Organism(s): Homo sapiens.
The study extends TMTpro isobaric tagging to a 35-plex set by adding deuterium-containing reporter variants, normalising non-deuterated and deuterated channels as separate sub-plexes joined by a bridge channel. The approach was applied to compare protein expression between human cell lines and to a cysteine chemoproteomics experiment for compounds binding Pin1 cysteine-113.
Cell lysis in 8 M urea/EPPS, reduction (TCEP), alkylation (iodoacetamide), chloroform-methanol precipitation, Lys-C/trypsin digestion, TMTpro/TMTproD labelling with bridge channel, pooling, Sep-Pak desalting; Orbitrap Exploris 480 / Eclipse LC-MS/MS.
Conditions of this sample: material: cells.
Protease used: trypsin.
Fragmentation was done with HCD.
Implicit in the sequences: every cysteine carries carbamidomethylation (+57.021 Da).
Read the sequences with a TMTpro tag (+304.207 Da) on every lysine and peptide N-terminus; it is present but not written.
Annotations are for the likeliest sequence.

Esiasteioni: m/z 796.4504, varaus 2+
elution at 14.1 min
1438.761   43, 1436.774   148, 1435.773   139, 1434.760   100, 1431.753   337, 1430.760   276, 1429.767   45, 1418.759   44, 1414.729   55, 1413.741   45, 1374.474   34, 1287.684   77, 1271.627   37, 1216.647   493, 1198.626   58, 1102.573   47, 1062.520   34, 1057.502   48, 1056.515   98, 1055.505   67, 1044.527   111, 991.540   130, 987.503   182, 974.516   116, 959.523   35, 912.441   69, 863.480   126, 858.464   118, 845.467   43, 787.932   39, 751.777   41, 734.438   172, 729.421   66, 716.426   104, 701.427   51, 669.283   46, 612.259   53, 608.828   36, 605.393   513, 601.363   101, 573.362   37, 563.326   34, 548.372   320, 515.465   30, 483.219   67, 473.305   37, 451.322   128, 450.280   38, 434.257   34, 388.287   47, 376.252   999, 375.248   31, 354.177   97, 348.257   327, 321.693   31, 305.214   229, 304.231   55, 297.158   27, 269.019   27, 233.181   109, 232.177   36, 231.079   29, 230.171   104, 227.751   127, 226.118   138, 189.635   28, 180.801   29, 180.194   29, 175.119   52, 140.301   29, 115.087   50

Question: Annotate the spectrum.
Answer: 451.322 = y1, 548.372 = y2, 605.393 = y3, 734.438 = y4, 863.480 = y5, 991.540 = y6, 1216.647 = y8, 608.828 = y8²⁺, 376.252 = b1, 473.305 = b2, 601.363 = b3, 729.421 = b4, 858.464 = b5, 987.503 = b6, 1044.527 = b7, 716.426 = y4-H2O, 845.467 = y5-H2O, 974.516 = y6-NH3, 1102.573 = y7-NH3, 348.257 = a1, 573.362 = a3, 701.427 = a4, 787.932 = prec-NH3²⁺, 226.118 = PQ internal, 354.177 = PQQ internal, 483.219 = PQQE internal, 612.259 = PQQEE internal, 669.283 = PQQEEG internal, 305.214 = intact tag

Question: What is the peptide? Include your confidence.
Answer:
- APQQEEGPK [almost certain]

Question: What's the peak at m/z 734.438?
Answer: The identity of the m/z 734.438 peak is y4: the last 4 residues (EGPK), charge 1+.

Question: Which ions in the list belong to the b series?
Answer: b1, b2, b3, b4, b5, b6 and b7.

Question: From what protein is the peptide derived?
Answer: General transcription factor IIF subunit 1 (GTF2F1, P35269), residues 291 to 299.